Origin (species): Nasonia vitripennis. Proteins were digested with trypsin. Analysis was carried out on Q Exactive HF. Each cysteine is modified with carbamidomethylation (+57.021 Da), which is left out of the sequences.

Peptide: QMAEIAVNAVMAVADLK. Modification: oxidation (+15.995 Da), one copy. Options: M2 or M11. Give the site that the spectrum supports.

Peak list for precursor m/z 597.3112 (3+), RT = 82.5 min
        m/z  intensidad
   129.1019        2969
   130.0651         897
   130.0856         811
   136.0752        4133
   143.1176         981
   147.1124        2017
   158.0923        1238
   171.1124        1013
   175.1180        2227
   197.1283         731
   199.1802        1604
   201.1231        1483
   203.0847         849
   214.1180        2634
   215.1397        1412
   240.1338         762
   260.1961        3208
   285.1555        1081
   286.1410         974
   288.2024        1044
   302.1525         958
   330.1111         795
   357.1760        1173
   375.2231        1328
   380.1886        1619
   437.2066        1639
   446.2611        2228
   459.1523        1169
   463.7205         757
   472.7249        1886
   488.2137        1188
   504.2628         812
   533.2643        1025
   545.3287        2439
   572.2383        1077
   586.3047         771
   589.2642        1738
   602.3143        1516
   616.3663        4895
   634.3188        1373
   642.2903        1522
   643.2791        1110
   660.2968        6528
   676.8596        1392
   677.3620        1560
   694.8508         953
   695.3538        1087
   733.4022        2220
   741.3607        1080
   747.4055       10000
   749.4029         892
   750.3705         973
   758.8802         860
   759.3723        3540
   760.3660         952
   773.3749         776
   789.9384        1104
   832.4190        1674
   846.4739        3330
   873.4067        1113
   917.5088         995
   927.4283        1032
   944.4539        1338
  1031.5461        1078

M2 bears the modification, and the peptide is QM(ox)AEIAVNAVMAVADLK. Fits M2, not M11: b6 at 660.2968, y7 at 747.4055 and b7 at 759.3723.

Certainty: confident, 99%
Marked peaks:
y1-H2O	129.1019
y1-NH3	130.0856
internal AV-CO	143.1176
y1	147.1124
internal AV	171.1124
internal MA	203.0847
internal VN	214.1180
y2	260.1961
internal AVN	285.1555
internal VAD	286.1410
internal AVM	302.1525
b3-NH3	330.1111
internal AVAD	357.1760
y3	375.2231
y4	446.2611
b4-NH3	459.1523
y5	545.3287
b5-NH3	572.2383
b5	589.2642
y6	616.3663
b6-H2O	642.2903
b6-NH3	643.2791
b6	660.2968
b7-H2O	741.3607
y7	747.4055
y15-NH3(2+)	749.4029
b7	759.3723
y8	846.4739
b8	873.4067
y9	917.5088
b9-NH3	927.4283
b9	944.4539
y10	1031.5461